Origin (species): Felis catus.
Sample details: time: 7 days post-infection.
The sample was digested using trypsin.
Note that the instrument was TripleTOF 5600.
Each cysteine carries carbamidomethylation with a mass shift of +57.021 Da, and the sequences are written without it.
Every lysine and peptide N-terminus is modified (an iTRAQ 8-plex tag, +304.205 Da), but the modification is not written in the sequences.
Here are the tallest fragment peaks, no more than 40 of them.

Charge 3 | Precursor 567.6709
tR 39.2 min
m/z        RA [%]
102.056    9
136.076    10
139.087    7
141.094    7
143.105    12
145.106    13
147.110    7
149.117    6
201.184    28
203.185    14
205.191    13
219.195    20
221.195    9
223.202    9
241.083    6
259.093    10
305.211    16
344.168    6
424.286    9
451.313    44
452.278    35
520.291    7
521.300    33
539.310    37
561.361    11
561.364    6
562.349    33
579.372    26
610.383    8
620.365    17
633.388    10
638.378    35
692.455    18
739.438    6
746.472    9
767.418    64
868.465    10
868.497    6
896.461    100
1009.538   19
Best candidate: FSVEEIIQK
Reliability: 99%
Molecular formula: C64[13C]14H129N17[15N]2O22 | Theoretical neutral mass: 1699.9970 Da | Mass error: -3.6 ppm | Cleavages seen: 8 of 8 | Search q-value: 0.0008 | Taxon: Felis catus | Order not fixed by the main ion series: none
Ions assigned:
cleaved tag: 305.211
a1: 424.286
y1: 451.313
b1: 452.278
b2-H2O: 521.300
b2: 539.310
y2-H2O: 561.361
y2-NH3: 562.349
y2: 579.372
a3: 610.383
b3-H2O: 620.365
b3: 638.378
y3: 692.455
b4: 767.418
a5: 868.465
b5: 896.461
b6: 1009.538